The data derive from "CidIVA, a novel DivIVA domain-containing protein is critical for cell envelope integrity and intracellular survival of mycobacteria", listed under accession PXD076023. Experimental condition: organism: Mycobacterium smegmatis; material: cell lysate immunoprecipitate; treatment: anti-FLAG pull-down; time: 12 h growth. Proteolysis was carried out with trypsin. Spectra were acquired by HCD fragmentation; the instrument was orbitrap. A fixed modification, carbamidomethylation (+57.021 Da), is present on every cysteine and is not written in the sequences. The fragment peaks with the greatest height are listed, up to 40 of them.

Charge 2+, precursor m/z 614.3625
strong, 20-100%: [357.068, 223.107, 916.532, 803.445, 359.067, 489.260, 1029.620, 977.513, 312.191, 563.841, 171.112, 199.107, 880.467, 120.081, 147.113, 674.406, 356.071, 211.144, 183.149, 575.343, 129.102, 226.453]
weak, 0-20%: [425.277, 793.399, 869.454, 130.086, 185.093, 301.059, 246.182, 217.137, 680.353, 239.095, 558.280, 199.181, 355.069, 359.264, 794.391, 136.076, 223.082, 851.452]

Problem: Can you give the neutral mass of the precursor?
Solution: The expression (m/z − 1.00728) × 2 evaluates to 1226.710 Da.

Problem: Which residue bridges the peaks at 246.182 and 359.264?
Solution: Observed 113.082, residue mass 113.084, matched to leucine or isoleucine (L/I).

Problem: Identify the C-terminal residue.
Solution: K, lysine.

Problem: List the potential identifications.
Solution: {"TPLLEVTDLVK": "firm, 99%"}

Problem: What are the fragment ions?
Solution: y1-H2O (129.102), y1-NH3 (130.086), y1 (147.113), a2 (171.112), internal PL-CO (183.149), b2 (199.107), internal PL (211.144), y2 (246.182), b3 (312.191), y3 (359.264), b4 (425.277), y10++ (563.841), y5 (575.343), y6 (674.406), y7 (803.445), b8-H2O (851.452), b8 (869.454), y8 (916.532), y9 (1029.620)